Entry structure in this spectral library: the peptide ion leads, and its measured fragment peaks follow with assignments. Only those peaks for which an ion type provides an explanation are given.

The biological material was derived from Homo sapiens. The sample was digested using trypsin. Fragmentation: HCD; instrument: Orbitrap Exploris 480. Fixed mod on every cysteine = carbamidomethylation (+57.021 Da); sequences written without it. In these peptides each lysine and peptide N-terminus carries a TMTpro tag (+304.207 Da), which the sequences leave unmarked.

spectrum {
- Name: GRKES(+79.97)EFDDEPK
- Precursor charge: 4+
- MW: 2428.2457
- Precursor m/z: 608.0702
m/z|rel. int.|assignment
548.373|100|y2
451.320|55|y1
274.690|30|y2++
583.826|26|prec-H3PO4++++ 13C
827.938|22|b9-H3PO4++
583.576|20|prec-H3PO4++++
659.406|20|y3-H2O
892.459|15|b10-H3PO4++
792.443|15|y4
677.417|14|y3
305.215|13|cleaved tag
546.615|9|b8+++
770.425|9|b8-H3PO4++
584.954|8|b9+++
120.081|8|Imm-F
360.565|7|b4+++
467.311|6|b3-NH3++
574.855|5|b5-H3PO4++
540.347|4|b4++
}
Certainty: very high, 99%

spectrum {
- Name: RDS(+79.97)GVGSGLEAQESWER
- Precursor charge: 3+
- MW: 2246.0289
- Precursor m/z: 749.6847
m/z|rel. int.|assignment
717.359|100|prec-H3PO4+++ 13C
905.412|56|y7
175.119|52|y1
717.025|48|prec-H3PO4+++
577.273|43|y4
323.186|42|b3-H3PO4++
1034.455|37|y8
1348.613|33|y12
706.316|24|y5
159.092|22|Imm-W
351.697|22|b4-H3PO4++
834.373|21|y6
288.675|19|b2++
1204.557|19|y10
622.831|16|b10-H3PO4++
1505.707|16|y14 13C
1504.710|16|y14
305.214|15|cleaved tag
558.310|13|b9-H3PO4++
501.769|11|b8-H3PO4++
671.819|11|b10++
658.350|11|b11-H3PO4++
1147.540|11|y9
1292.590|10|y11 13C
490.242|10|y3
1016.441|10|y8-H2O
817.350|10|y6-NH3
1573.726|9|y15-H3PO4
372.173|9|b3++
1291.593|9|y11
304.161|8|y2
112.087|8|Imm-R-NH3
287.135|8|y2-NH3
450.220|8|b5++
513.241|8|b7-H2O++
722.381|8|b12-H3PO4++
787.407|7|b13-H3PO4++ 13C
541.753|7|b8-H2O++
1330.611|7|y12-H2O
576.343|7|b2
429.741|6|b6-H3PO4++
607.298|6|b9++
158.093|6|y1-NH3
744.014|6|prec-NH3+++
473.216|6|y3-NH3
478.731|6|b6++
473.257|6|b7-H3PO4++
786.903|6|b13-H3PO4++
1244.656|5|b10-H3PO4
1331.596|5|y12-NH3
1002.529|5|b8-H3PO4
200.103|5|int. AQ
231.162|5|b1++
}
Certainty: very high, 99%

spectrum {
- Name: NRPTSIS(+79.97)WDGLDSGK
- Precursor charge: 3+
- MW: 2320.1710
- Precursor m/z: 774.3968
m/z|rel. int.|assignment
742.073|100|prec-H3PO4+++ 13C
595.374|81|y3
451.320|66|y1
672.354|61|b9-H3PO4++
508.341|57|y2
710.401|55|y4
741.739|52|prec-H3PO4+++
880.508|47|y6
815.421|37|b12-H3PO4++ 13C
521.802|31|b7-H3PO4++
1343.702|31|b9-H3PO4
814.921|27|b12-H3PO4++
701.367|25|b10-H3PO4++ 13C
700.866|25|b10-H3PO4++
305.214|24|cleaved tag
995.533|16|y7
1629.841|15|b12-H3PO4 13C
1628.837|12|b12-H3PO4
575.359|12|b2
558.334|11|b2-NH3
1042.599|11|b7-H3PO4
757.409|11|b11-H3PO4++
487.291|9|b6++
430.749|9|b5++
159.092|9|Imm-W
843.466|9|b5-NH3
1400.724|9|b10-H3PO4
823.486|8|y5
860.492|8|b5
1902.936|8|y14
1250.636|7|y9-H3PO4
756.435|7|b4-NH3
288.183|7|b2++
}
Certainty: very high, 99%

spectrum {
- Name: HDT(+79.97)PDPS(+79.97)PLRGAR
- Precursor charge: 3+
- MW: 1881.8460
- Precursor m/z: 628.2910
m/z|rel. int.|assignment
418.249|100|y8-H3PO4++
852.416|25|b5-H3PO4
640.338|21|b3-H3PO4
335.211|19|y6++
557.300|14|b2
835.490|14|y8-H3PO4
110.071|12|Imm-H
524.288|10|y10-H3PO4++
442.275|10|b1
175.119|9|y1
305.215|7|cleaved tag
414.278|6|a1
303.177|5|y3
112.087|4|Imm-R-NH3
426.714|3|b5-H3PO4++
950.389|3|b5
669.416|3|y6
320.672|3|b3-H3PO4++
555.336|3|y5-NH3
158.093|2|y1-NH3
652.389|2|y6-NH3
369.722|2|y7-H3PO4++
326.699|2|y6-NH3++
614.791|1|y11-H3PO4++
}
Certainty: very high, 99%

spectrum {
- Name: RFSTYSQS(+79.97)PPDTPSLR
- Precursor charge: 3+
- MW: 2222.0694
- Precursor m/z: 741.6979
m/z|rel. int.|assignment
573.336|100|y5
882.468|72|y8
622.324|64|b8-H3PO4++
709.039|50|prec-H3PO4+++
785.415|37|y7
175.119|31|y1
305.215|19|cleaved tag
472.288|17|y4
441.738|16|y8++
776.888|16|b11-H3PO4++
136.076|14|Imm-Y
587.813|13|b7++
1243.645|11|b8-H3PO4
455.262|11|y4-NH3
523.785|11|b6++
688.364|10|y6
779.440|10|b4-NH3
865.444|9|y8-NH3
1046.564|9|b6
1018.568|7|a6
951.492|7|y9-H3PO4
167.082|7|int. PS-H2O
1166.570|6|y11-H3PO4
1174.619|6|b7
158.093|6|y1-NH3
310.141|6|int. PPD
864.457|6|y8-H2O
827.414|6|b12-H3PO4++
480.267|5|b5++
120.081|5|Imm-F
185.092|5|int. PS
393.211|4|y7++
555.323|4|y5-H2O
}
Certainty: very high, 99%